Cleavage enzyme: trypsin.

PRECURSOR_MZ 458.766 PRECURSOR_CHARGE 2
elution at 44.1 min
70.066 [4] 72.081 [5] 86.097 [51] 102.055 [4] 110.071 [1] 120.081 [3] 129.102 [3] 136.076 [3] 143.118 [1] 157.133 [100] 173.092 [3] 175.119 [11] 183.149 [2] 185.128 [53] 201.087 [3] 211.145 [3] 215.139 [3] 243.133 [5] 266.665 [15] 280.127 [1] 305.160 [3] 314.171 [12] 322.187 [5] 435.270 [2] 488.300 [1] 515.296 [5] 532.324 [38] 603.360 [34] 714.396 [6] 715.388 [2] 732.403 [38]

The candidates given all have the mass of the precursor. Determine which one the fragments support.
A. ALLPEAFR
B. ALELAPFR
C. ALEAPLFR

C
How many b and y ions match? 4 for A, 6 for B and 9 for C.

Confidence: 99%
Fragment ions: 175.119 = y1, 322.187 = y2, 435.270 = y3, 532.324 = y4, 266.665 = y4++, 603.360 = y5, 732.403 = y6, 185.128 = b2, 314.171 = b3, 305.160 = y2-NH3, 515.296 = y4-NH3, 714.396 = y6-H2O, 157.133 = a2, 173.092 = int(EA-CO), 183.149 = int(PL-CO), 201.087 = int(EA), 211.145 = int(PL), 215.139 = int(LE-CO), 243.133 = int(LE), 70.066 = P immonium, 86.097 = L/I immonium, 102.055 = E immonium, 120.081 = F immonium